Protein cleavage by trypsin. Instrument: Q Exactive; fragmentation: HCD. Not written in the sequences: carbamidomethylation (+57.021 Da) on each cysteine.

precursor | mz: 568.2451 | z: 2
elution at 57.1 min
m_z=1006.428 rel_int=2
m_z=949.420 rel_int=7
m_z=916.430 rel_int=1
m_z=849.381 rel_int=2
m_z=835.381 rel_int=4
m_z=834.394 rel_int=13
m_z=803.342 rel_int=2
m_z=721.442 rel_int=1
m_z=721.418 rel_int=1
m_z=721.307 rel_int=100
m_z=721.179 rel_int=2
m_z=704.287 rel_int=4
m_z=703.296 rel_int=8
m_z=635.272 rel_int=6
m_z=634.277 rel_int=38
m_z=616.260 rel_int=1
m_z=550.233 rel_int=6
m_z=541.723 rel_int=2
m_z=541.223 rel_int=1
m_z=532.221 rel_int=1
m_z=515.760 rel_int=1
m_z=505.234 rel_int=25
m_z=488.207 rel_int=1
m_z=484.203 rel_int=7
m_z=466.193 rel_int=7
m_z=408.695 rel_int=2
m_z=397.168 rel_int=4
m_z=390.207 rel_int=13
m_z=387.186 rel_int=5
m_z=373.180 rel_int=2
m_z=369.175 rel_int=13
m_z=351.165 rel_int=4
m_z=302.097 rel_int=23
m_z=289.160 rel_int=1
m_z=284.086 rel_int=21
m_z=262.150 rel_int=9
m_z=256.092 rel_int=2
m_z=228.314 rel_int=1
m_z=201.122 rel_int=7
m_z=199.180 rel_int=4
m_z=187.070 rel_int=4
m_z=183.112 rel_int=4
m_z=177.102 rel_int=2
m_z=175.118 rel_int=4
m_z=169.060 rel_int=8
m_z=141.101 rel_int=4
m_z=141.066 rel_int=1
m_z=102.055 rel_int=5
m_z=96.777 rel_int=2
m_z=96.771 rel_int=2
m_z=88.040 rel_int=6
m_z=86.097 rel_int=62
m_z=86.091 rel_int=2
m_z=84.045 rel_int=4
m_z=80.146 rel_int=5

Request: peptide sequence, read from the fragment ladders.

Precursor record: m/z 568.2451 | charge 2+ | neutral mass 1134.476 Da.

Start at 19.018 (water plus a proton) and follow the y series from the C-terminus:
y1 175.118: +156.100 = R
y2 262.150: +87.032 = S
y3 390.207: +128.057 = Q
y4 505.234: +115.027 = D
y5 634.277: +129.043 = E
y6 721.307: +87.030 = S
y7 834.394: +113.087 = L/I
y8 949.420: +115.026 = D
Subtract the last y ion from the whole peptide (MH+): 186.06 = tentatively W, or A + D, or E + G, order unknown

Stepping through the b ions from the N-terminus, beginning from a proton (1.007):
b? 187.070: +186.063 = tentatively W, or A + D, or E + G, order unknown
b? 302.097: +115.027 = D

So far the sequence reads (186.063 Da)DLSEDQSR, with masses in place of the unread parts. L = Leu or Ile.

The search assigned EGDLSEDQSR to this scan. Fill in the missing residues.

186.063 Da is EG, whose residues add up to 186.064.
Whole peptide: calculated 1134.479 Da, measured 1134.476.

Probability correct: 0.99
Interpreted peaks:
84.045,E-H2O immonium
86.097,L/I immonium
88.040,D immonium
102.055,a(1)
169.060,b(2)-H2O
175.118,y(1)
183.112,int. LS-H2O
187.070,b(2)
201.122,int. LS
262.150,y(2)
284.086,b(3)-H2O
302.097,b(3)
373.180,y(3)-NH3
390.207,y(3)
397.168,b(4)-H2O
408.695,y(7)-H2O(2+)
484.203,b(5)-H2O
488.207,y(4)-NH3
505.234,y(4)
616.260,y(5)-H2O
634.277,y(5)
703.296,y(6)-H2O
704.287,y(6)-NH3
721.307,y(6)
834.394,y(7)
949.420,y(8)